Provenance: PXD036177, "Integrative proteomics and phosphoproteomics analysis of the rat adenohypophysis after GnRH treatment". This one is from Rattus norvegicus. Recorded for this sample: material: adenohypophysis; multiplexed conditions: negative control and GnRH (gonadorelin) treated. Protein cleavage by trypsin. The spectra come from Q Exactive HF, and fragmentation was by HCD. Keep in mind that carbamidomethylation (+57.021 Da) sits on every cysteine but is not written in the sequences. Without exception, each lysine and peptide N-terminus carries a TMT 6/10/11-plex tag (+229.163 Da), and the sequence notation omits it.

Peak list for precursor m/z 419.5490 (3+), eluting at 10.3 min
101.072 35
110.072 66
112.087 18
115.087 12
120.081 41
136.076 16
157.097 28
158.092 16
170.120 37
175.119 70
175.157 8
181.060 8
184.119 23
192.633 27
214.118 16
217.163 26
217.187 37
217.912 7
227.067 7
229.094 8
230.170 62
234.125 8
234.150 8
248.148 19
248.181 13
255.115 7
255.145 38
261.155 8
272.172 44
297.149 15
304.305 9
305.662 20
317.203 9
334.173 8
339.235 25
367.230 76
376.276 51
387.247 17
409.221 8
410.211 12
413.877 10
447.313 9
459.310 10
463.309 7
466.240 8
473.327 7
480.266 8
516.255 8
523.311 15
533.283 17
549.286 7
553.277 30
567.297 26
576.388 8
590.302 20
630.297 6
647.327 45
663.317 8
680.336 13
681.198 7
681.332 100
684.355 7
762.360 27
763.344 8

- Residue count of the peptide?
  9 residues in total.

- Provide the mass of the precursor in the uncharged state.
  From (m/z − 1.00728) × 3 we get 1255.625 Da.

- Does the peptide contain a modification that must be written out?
  Yes, the peptide carries deamidation on N3.

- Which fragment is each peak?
  175.12 [y1 +R], 272.17 [y2 +P], 533.28 [y4 +NF], 590.30 [y5 +G], 647.33 [y6 +G], 762.36 [y7 +N[Deamidated]], 367.23 [b1 +H], 184.12 [b1++], 248.15 [b2++ +Q], 305.66 [b3++ +N[Deamidated]], 334.17 [b4++ +G], 158.09 [y1-NH3], 255.15 [y2-NH3], 516.26 [y4-NH3], 630.30 [y6-NH3], 297.15 [b3-NH3++], 339.24 [a1], 413.88 [parent-NH3+++], 229.09 [int. GGN], 101.07 [imm(Q)], 110.07 [imm(H)], 112.09 [imm(R-NH3)], 120.08 [imm(F)], 230.17 [tag ion]

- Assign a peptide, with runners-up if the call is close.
  HQN[Deamidated]GGNFPR
Conf.: confident
Other possibilities: none close

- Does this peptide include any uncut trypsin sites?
  No missed sites.

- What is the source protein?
  Alpha-mannosidase (Man2a2, A0A0G2JWG1), residues 36 to 44.